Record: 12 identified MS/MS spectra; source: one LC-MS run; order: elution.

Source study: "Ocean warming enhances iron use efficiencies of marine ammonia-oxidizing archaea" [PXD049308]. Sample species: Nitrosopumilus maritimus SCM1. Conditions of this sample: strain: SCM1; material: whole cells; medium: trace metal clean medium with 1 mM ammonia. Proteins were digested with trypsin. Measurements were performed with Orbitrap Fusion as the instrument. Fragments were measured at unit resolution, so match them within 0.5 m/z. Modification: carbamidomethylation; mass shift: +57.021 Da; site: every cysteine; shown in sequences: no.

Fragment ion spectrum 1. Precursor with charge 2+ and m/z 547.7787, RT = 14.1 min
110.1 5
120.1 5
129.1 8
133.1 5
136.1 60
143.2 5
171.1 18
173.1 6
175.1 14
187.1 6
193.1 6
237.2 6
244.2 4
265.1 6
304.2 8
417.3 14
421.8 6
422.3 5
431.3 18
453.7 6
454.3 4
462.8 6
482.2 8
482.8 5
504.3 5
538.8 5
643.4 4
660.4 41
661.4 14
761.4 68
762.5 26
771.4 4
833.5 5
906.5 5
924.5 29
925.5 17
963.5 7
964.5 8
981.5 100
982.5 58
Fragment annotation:
y1 +R 175.1
y2 +E 304.2
y3 +L 417.3
y5 +NE 660.4
y6 +T 761.4
y7 +Y 924.5
y7^2+ 462.8
y8 +G 981.5
b2 +IG 171.1
y5-17 643.4
y7-18 906.5
y7-18^2+ 453.7
y8-18 963.5
y8-17 964.5
y8-18^2+ 482.2
a2 143.2
p-18^2+ 538.8
immonium Y 136.1
y6 isotope 762.5
y7 isotope 925.5
y8 isotope 982.5
Proposed sequence: IGYTNELER
P(correct): 99%
Other candidates: -

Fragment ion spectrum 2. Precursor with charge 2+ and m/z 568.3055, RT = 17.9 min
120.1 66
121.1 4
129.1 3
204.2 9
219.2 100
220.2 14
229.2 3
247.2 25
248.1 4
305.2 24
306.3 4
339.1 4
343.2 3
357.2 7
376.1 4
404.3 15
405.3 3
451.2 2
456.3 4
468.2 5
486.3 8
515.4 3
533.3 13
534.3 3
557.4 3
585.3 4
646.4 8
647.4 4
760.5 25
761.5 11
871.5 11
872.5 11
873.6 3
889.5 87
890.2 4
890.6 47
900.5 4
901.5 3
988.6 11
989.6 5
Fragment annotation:
y2 +GK 204.2
y3 +T 305.2
y4 +V 404.3
y5 +E 533.3
y6 +L 646.4
y7 +N 760.5
y8 +E 889.5
y9 +V 988.6
b2 +FV 247.2
b3 +E 376.1
y1-18 129.1
y5-18 515.4
y8-18 871.5
b2-18 229.2
b5-18 585.3
a2 219.2
y4 isotope 405.3
y5 isotope 534.3
y6 isotope 647.4
y7 isotope 761.5
Proposed sequence: FVENLEVTGK
P(correct): 99%
Other candidates: -

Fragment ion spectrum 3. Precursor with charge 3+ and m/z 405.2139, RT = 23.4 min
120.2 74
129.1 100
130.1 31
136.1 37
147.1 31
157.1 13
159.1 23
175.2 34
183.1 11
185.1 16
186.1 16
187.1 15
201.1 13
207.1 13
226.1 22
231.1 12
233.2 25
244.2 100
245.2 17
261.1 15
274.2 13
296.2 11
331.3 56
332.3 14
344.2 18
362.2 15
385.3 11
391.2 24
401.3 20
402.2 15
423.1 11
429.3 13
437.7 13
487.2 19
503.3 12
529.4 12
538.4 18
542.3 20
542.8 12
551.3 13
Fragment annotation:
y1 +K 147.1
y2 +P 244.2
y3 +F 391.2
y4 +F 538.4
b5^2+ 274.2
y1-18 129.1
y2-18 226.1
b4-17 429.3
immonium F 120.2
immonium Y 136.1
Proposed sequence: GKPYTEFFPK
P(correct): 99%
Other candidates: -

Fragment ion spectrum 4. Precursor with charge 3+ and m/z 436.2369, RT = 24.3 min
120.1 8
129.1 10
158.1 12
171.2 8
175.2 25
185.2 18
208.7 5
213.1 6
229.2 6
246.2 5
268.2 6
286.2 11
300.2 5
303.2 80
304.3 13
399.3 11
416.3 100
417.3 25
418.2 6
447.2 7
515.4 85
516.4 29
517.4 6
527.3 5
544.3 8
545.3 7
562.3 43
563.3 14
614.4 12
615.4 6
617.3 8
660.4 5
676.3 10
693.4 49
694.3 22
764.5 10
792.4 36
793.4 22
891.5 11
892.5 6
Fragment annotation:
y1 +R 175.2
y2 +A 246.2
y3 +G 303.2
y4 +I 416.3
y4^2+ 208.7
y5 +V 515.4
y6 +V 614.4
b3 +KGN 300.2
b4 +F 447.2
b5 +D 562.3
b6 +M 693.4
b7 +V 792.4
b8 +V 891.5
y2-17 229.2
y3-17 286.2
y4-17 399.3
b5-18 544.3
b6-17 676.3
a2 or y1-17 158.1
immonium F 120.1
y4 isotope 417.3
y5 isotope 516.4
b5 isotope 563.3
y6 isotope 615.4
b6 isotope 694.3
b7 isotope 793.4
b8 isotope 892.5
Proposed sequence: KGNFDMVVIGAR
P(correct): 99%
Other candidates: -

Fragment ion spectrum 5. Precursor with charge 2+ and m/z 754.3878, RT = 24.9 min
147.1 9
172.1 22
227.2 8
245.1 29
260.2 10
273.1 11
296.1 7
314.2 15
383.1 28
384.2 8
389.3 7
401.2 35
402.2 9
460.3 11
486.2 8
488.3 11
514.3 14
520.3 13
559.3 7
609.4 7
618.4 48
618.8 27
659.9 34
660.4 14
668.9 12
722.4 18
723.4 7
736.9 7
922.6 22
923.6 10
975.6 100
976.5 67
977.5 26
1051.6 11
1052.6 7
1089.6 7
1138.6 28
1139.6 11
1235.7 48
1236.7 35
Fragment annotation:
y1 +K 147.1
y2 +I 260.2
y3 +E 389.3
y4 +A 460.3
y5 +V 559.3
y6 +Y 722.4
y8 +SL 922.6
y9 +E 1051.6
y10 +S 1138.6
y11 +P 1235.7
y11^2+ 618.4
y12^2+ +T 668.9
b2 +GN 172.1
b3 +T 273.1
y11-18^2+ 609.4
y12-18^2+ 659.9
a3 245.1
y6 isotope 723.4
y8 isotope 923.6
y9 isotope 1052.6
y10 isotope 1139.6
y11 isotope 1236.7
Proposed sequence: GNTPSESLYVAEIK
P(correct): 99%
Other candidates: -

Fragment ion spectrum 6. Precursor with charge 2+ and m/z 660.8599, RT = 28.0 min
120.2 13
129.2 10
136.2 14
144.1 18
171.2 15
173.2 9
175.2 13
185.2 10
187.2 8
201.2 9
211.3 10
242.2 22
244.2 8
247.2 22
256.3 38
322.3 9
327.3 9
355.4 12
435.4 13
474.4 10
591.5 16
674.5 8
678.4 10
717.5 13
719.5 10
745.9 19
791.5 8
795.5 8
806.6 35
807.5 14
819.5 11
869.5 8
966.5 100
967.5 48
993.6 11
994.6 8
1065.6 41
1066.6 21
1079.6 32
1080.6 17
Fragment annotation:
y1 +R 175.2
y2 +F 322.3
y3 +L 435.4
y5 +GV 591.5
y6 +Q 719.5
y7 +S 806.6
y8 +C 966.5
y9 +V 1065.6
b3 +AAI 256.3
b4 +V 355.4
b9-17 869.5
a4 327.3
immonium F 120.2
y7 isotope 807.5
y8 isotope 967.5
y9 isotope 1066.6
Proposed sequence: AAIVCSQGVLFR
P(correct): 99%
Other candidates: -

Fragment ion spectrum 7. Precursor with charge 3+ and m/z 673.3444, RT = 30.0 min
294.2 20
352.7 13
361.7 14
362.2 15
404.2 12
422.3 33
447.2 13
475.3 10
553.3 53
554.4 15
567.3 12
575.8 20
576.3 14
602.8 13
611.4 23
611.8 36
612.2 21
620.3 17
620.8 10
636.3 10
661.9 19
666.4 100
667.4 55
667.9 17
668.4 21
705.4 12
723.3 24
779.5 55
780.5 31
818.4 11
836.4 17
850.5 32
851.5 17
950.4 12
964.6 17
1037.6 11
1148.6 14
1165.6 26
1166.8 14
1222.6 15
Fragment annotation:
y2 +FK 294.2
y4 +GA 422.3
y5 +M 553.3
y6 +I 666.4
y7 +I 779.5
y8 +A 850.5
y9 +N 964.6
y12 +GGS 1165.6
b14^2+ 620.3
y4-18 404.2
y12-17 1148.6
b7-17 636.3
b8-17 723.3
b9-17 836.4
b11-17 950.4
b11-18^2+ 475.3
b13-18^2+ 575.8
b14-17 1222.6
b14-18^2+ 611.4
y5 isotope 554.4
y6 isotope 667.4
y7 isotope 780.5
y8 isotope 851.5
y12 isotope 1166.8
Proposed sequence: QAASHTGSLGGSNAIIMGAFK
P(correct): 90%
Other candidates: -

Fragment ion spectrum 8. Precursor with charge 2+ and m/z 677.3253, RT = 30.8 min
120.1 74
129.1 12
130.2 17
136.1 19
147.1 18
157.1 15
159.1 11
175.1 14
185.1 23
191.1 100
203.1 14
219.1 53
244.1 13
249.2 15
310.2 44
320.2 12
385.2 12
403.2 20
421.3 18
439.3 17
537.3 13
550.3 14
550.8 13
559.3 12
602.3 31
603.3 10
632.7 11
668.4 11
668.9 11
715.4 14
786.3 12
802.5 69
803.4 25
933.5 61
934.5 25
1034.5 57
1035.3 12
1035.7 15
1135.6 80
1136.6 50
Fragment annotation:
y1 +K 147.1
y2 +Y 310.2
y3 +E 439.3
y4 +Y 602.3
y5 +L 715.4
y6 +S 802.5
y7 +M 933.5
y8 +T 1034.5
y9 +T 1135.6
b2 +AF 219.1
b3 +T 320.2
b4 +T 421.3
y1-18 129.1
y1-17 130.2
y9-18^2+ 559.3
b4-18 403.2
a2 191.1
p-18^2+ 668.4
immonium F 120.1
immonium Y 136.1
y4 isotope 603.3
y6 isotope 803.4
y7 isotope 934.5
y8 isotope 1035.3
y9 isotope 1136.6
Proposed sequence: AFTTMSLYEYK
P(correct): 99%
Other candidates: -

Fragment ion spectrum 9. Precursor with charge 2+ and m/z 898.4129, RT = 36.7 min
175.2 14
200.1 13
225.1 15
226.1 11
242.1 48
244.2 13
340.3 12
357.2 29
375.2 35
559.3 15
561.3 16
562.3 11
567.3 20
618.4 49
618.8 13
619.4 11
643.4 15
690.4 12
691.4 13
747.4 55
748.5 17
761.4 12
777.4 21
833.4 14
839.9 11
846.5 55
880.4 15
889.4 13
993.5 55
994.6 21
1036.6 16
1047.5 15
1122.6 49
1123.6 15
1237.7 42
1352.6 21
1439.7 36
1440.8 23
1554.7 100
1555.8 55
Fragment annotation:
y1 +R 175.2
y3 +SI 375.2
y4 +W 561.3
y5 +G 618.4
y6 +E 747.4
y7 +V 846.5
y8 +F 993.5
y9 +E 1122.6
y10 +D 1237.7
y11 +D 1352.6
y12 +S 1439.7
y13 +D 1554.7
b2 +LQ 242.1
b3 +D 357.2
b5 +SD 559.3
b2-17 225.1
b3-17 340.3
p-18^2+ 889.4
y6 isotope 748.5
y8 isotope 994.6
y9 isotope 1123.6
y12 isotope 1440.8
y13 isotope 1555.8
Proposed sequence: LQDSDDEFVEGWSIR
P(correct): 99%
Other candidates: -

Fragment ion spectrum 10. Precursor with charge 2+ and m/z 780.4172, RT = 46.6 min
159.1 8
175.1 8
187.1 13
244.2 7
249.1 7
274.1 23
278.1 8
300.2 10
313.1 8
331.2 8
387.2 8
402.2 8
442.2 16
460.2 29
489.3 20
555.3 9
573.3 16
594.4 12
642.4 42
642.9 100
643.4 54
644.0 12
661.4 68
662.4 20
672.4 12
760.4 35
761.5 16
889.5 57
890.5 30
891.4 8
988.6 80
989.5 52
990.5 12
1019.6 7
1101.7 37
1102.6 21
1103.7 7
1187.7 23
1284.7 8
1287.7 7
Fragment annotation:
y1 +R 175.1
y3 +IN 402.2
y11^2+ 642.4
y6-18^2+ 387.2
a2 249.1
Proposed sequence: EFPPALNEIFINR
P(correct): 90%
Other candidates: -

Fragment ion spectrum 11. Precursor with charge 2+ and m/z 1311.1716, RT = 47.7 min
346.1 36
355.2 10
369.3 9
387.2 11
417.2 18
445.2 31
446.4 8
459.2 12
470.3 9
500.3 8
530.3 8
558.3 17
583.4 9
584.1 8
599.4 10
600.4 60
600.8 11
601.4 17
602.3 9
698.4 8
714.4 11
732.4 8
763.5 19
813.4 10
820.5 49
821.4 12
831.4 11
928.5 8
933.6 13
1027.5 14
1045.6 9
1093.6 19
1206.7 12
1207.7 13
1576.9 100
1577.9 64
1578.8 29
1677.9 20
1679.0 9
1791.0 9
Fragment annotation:
y5 600.4
y6 +Y 763.5
y7 +G 820.5
y8 +I 933.6
y9 +C 1093.6
y10 +L 1206.7
y14 1576.9
y15 +T 1677.9
y16 +L 1791.0
b3 +VMD 346.1
b4 +V 445.2
b5 +I 558.3
b8 +GTD 831.4
b10 +LT 1045.6
y5-17 583.4
b7-18 698.4
b8-18 813.4
b10-18 1027.5
a4 417.2
a5 530.3
b4 isotope 446.4
y7 isotope 821.4
y14 isotope 1577.9
y15 isotope 1679.0
Proposed sequence: VMDVIGTDLTPSSVLCIGYPEQVK
P(correct): 99%
Other candidates: -

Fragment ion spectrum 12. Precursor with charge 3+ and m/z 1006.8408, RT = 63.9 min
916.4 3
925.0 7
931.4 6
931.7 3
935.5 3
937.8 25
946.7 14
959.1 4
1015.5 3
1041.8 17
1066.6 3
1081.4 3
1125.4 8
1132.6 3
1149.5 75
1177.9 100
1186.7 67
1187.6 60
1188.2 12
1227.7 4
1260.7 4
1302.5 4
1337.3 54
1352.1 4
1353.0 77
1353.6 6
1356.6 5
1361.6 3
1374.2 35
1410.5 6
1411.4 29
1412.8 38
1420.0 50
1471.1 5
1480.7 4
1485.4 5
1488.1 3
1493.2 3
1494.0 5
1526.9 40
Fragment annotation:
y8 931.4
y11 +ESI 1260.7
y12 +T 1361.6
y22^2+ 1186.7
b9 916.4
b10 +V 1015.5
b12 +LV 1227.7
y17-17^2+ 937.8
Proposed sequence: LTDDSDVGLVLVSDDITESINDELTALR
P(correct): 90%
Other candidates: -